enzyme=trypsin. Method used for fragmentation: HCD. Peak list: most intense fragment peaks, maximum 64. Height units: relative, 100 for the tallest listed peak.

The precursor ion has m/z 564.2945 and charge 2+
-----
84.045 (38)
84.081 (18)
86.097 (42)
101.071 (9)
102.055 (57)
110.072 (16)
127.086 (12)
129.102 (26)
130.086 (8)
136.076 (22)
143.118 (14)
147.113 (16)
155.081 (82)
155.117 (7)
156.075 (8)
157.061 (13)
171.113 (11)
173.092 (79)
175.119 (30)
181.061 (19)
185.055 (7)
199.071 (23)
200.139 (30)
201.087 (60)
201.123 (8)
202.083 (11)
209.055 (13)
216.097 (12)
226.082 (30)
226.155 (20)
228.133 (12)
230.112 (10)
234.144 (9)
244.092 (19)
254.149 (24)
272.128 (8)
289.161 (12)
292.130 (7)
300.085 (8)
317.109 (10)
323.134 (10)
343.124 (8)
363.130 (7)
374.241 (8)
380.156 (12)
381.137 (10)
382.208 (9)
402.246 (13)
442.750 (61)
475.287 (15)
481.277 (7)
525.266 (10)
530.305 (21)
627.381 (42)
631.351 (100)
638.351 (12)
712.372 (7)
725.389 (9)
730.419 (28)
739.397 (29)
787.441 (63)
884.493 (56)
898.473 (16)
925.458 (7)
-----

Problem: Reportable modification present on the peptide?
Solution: No, none.

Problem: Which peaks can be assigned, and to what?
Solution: 175.12 [y1] | 289.16 [y2] | 402.25 [y3] | 530.31 [y4] | 631.35 [y5] | 730.42 [y6] | 787.44 [y7] | 884.49 [y8] | 442.75 [y8²⁺] | 244.09 [b2] | 226.08 [b2-H2O] | 323.13 [b3-H2O] | 380.16 [b4-H2O] | 381.14 [b4-NH3] | 102.06 [a1] | 216.10 [a2] | 127.09 [int(PG-CO)] | 155.08 [int(PG)] | 200.14 [int(LN-CO)] | 201.12 [int(VT)] | 228.13 [int(LN)] | 230.11 [int(TQ)] | 254.15 [int(PGV)] | 84.05 [immonium E-H2O] | 86.10 [immonium L/I] | 101.07 [immonium Q]

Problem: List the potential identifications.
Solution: ENPGVTQLNR (confidence 99%)